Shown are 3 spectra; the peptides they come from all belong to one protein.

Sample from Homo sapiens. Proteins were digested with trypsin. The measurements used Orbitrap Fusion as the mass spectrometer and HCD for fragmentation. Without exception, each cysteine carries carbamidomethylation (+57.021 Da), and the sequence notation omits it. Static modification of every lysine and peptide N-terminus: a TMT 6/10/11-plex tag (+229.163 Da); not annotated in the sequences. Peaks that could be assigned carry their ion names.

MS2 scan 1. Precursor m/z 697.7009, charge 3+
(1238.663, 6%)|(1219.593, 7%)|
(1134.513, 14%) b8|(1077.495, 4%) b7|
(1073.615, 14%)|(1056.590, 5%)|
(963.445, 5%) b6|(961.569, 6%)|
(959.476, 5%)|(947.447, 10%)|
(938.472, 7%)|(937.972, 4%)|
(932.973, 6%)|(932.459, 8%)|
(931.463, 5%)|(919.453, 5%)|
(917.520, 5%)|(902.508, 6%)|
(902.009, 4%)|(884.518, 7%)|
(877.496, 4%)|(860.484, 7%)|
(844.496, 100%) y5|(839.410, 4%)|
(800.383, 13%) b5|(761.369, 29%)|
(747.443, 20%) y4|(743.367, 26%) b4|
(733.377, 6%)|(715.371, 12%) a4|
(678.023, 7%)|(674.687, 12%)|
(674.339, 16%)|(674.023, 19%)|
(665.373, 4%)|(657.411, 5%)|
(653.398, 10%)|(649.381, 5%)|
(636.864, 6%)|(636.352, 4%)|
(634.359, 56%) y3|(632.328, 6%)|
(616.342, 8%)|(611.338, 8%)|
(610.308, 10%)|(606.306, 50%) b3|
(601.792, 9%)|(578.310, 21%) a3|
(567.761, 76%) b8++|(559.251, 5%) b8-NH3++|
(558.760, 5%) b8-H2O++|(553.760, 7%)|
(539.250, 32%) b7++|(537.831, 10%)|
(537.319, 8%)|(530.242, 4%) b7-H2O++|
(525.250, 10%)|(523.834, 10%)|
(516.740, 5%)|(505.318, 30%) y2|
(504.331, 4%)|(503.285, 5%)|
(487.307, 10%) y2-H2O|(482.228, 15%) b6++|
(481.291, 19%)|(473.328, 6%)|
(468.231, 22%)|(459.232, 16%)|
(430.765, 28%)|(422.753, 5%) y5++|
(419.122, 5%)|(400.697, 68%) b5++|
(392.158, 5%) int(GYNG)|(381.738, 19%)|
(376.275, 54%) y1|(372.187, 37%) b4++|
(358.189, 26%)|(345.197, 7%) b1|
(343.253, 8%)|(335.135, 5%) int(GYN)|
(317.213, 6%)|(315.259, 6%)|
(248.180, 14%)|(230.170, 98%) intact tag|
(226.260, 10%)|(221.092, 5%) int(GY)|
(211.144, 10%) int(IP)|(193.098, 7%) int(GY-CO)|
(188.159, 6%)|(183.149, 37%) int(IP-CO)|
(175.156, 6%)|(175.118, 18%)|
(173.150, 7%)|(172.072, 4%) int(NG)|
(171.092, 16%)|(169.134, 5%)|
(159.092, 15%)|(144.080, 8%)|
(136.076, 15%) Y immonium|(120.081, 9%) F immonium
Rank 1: DNFHGYNGIPIEEK
Match probability: 0.99

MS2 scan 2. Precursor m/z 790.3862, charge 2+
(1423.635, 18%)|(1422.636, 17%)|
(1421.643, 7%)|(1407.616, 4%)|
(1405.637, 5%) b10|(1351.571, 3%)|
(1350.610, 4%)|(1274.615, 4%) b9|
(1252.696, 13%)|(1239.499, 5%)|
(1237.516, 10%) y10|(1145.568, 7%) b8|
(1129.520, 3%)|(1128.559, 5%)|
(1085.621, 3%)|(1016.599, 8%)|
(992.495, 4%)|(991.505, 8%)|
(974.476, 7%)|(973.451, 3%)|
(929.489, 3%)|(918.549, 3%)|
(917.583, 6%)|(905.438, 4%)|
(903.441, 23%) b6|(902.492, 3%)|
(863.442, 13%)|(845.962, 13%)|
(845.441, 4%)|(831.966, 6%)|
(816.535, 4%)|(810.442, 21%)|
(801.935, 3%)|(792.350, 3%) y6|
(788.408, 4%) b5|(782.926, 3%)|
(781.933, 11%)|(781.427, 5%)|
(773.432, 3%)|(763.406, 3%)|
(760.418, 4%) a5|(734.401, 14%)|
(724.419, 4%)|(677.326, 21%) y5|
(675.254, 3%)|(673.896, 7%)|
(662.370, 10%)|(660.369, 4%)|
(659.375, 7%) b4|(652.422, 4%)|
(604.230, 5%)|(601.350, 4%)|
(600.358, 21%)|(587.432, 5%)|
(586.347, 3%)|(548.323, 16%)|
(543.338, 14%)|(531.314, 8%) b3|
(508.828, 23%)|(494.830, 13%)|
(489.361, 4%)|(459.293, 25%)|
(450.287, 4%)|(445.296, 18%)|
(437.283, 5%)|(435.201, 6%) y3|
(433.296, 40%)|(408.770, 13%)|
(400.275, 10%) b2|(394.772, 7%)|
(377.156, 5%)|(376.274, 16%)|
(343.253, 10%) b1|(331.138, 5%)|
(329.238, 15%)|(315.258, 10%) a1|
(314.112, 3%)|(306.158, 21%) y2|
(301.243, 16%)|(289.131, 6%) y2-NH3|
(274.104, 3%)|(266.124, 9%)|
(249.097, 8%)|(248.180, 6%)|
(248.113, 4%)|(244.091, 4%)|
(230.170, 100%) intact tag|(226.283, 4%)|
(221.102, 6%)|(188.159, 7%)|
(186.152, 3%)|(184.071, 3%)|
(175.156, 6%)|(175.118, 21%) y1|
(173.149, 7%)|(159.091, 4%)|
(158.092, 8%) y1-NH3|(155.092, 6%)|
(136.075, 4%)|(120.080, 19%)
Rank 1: LGMQEDLEEMR
Match probability: 0.99

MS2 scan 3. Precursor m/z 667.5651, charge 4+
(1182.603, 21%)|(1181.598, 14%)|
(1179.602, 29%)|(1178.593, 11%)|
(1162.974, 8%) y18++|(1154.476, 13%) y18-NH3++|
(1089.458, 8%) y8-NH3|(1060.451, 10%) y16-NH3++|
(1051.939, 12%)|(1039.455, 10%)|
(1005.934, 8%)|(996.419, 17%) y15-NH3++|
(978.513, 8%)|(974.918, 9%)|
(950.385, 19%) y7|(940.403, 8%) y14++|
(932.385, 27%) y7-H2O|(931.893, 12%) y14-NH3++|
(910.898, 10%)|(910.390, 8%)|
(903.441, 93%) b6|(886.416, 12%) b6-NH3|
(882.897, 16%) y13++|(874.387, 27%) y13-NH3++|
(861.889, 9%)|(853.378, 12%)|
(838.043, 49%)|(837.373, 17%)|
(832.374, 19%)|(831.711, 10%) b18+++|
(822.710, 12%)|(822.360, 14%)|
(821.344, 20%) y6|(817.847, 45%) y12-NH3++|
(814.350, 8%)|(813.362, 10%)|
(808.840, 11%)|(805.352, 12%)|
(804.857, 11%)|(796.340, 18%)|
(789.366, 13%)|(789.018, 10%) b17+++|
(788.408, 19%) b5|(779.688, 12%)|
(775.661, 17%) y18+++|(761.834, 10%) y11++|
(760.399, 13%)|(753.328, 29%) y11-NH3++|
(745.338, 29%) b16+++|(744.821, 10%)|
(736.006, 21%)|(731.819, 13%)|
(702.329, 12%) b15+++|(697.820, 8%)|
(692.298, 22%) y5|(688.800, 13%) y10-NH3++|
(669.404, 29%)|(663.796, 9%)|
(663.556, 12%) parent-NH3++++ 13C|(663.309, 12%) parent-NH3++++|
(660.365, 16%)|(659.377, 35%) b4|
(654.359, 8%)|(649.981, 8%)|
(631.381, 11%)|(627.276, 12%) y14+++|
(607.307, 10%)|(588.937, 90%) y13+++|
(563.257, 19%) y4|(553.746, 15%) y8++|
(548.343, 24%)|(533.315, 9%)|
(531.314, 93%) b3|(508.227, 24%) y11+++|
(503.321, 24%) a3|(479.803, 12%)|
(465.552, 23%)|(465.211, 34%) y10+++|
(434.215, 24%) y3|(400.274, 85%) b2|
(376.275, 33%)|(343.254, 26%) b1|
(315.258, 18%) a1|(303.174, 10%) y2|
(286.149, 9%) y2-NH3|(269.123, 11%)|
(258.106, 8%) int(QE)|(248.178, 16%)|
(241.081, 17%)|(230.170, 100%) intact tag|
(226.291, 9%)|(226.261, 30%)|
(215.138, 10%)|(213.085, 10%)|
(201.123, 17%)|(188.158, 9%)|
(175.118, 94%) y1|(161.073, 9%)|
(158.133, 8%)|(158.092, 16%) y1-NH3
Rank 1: LGMQEDLEEMRREEEEMQR
Match probability: 0.99

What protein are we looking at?
Protein SPT2 homolog (SPTY2D1, Q68D10).

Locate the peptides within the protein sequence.
DNFHGYNGIPIEEK (91-104), LGMQEDLEEMR (658-668), LGMQEDLEEMRREEEEMQR (658-676).

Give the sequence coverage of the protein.
33 of 685 residues covered (5%).